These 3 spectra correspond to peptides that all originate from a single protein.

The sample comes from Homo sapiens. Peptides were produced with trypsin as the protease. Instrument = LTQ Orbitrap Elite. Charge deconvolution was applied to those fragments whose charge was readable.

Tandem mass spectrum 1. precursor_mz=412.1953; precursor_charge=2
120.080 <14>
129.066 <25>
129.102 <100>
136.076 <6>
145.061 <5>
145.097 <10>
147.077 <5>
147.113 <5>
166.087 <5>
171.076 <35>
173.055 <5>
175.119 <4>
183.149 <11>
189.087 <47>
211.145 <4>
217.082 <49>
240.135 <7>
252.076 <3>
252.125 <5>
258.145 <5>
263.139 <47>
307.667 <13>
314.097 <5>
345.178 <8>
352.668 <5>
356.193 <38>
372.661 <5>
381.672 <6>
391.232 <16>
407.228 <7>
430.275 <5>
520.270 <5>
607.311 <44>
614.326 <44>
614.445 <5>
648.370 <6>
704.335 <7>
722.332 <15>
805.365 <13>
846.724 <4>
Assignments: [(166.087, "y1+ +F"), (263.139, "y2+ +P"), (391.232, "y3+ +K"), (520.270, "y4+ +E"), (607.311, "y5+ +S"), (722.332, "y6+ +D"), (217.082, "b2+ +TD"), (252.125, "y4-NH3++"), (704.335, "y6-H2O+"), (352.668, "y6-H2O++"), (189.087, "a2+"), (345.178, "internal-SEK"), (120.080, "Imm-F")]
Top candidate: TDSEKPF - secure, 99%

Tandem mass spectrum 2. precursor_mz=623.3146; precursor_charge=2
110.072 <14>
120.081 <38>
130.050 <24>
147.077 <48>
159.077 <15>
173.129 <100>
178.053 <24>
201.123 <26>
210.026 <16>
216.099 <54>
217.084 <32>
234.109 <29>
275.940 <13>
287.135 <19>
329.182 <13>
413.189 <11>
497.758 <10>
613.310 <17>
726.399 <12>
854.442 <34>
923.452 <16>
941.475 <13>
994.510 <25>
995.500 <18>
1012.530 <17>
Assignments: [(234.109, "y2+ +QS"), (201.123, "b2+ +SI"), (613.310, "b5+ +FQH"), (726.399, "b6+ +I"), (854.442, "b7+ +Q"), (941.475, "b8+ +S"), (1012.530, "b9+ +A"), (216.099, "y2-H2O+"), (217.084, "y2-NH3+"), (287.135, "y3-H2O+"), (994.510, "b9-H2O+"), (995.500, "b9-NH3+"), (497.758, "b9-H2O++"), (173.129, "a2+"), (159.077, "internal-SA"), (329.182, "internal-IQS"), (110.072, "Imm-H"), (120.081, "Imm-F")]
Top candidate: SIFQHIQSAQS - secure, 99%

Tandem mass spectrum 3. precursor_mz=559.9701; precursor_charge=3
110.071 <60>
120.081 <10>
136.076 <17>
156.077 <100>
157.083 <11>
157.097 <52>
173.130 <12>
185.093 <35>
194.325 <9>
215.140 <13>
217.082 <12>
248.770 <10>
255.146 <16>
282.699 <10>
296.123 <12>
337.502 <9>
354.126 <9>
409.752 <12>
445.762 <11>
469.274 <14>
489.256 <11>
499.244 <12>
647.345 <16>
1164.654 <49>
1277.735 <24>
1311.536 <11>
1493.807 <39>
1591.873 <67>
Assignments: [(156.077, "y1+ +H"), (255.146, "y2+ +V"), (469.274, "y4+ +TI"), (409.752, "y7++ +HIV"), (1164.654, "y10+ +FAQ"), (1277.735, "y11+ +L"), (1493.807, "y13+ +SE"), (185.093, "b2+ +SP"), (499.244, "b9++"), (157.097, "a2+"), (215.140, "internal-TI"), (217.082, "internal-SE"), (110.071, "Imm-H"), (120.081, "Imm-F")]
Top candidate: SPSELFAQHIVTIVH - secure, 99%

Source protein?
Thyroid hormone receptor-associated protein 3 (THRAP3, Q9Y2W1).

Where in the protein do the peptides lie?
TDSEKPF (397-403), SIFQHIQSAQS (609-619), SPSELFAQHIVTIVH (622-636).

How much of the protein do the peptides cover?
covered=33; length=955 residues; coverage=3%